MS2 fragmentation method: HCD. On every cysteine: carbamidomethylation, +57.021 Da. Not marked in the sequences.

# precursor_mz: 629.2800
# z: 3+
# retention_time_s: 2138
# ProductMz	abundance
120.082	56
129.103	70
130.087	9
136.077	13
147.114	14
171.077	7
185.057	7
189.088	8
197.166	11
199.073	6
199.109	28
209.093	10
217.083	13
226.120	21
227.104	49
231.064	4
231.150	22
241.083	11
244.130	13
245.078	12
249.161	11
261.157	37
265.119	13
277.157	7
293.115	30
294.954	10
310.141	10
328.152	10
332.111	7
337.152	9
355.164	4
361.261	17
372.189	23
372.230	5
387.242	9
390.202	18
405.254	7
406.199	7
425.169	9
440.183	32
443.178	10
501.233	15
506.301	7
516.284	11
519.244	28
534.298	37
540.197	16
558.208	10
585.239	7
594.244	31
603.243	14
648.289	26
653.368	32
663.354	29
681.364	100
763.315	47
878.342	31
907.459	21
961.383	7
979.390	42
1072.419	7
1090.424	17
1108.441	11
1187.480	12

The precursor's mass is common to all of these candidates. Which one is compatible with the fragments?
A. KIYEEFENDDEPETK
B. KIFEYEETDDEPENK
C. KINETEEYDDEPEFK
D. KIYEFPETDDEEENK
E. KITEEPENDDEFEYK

D (KIYEFPETDDEEENK).

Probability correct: 90%
Fragment ions:
147.114 → y1+
261.157 → y2+
390.202 → y3+
519.244 → y4+
648.289 → y5+
763.315 → y6+
878.342 → y7+
979.390 → y8+
1108.441 → y9+
603.243 → y10++
405.254 → b3+
534.298 → b4+
681.364 → b5+
907.459 → b7+
129.103 → y1-H2O+
130.087 → y1-NH3+
244.130 → y2-NH3+
372.189 → y3-H2O+
501.233 → y4-H2O+
961.383 → y8-H2O+
1090.424 → y9-H2O+
1187.480 → y10-H2O+
594.244 → y10-H2O++
387.242 → b3-H2O+
516.284 → b4-H2O+
663.354 → b5-H2O+
506.301 → a4+
653.368 → a5+
189.088 → internal-TD-CO
199.073 → internal-TD-H2O
199.109 → internal-PE-CO
209.093 → internal-PE-H2O
217.083 → internal-TD
227.104 → internal-PE
231.064 → internal-DD
245.078 → internal-DE
249.161 → internal-IY-CO
265.119 → internal-YE-CO
277.157 → internal-IY
293.115 → internal-YE
310.141 → internal-PET-H2O
328.152 → internal-PET
332.111 → internal-TDD
406.199 → internal-IYE
440.183 → internal-YEF
443.178 → internal-PETD
558.208 → internal-PETDD
120.082 → imm F
136.077 → imm Y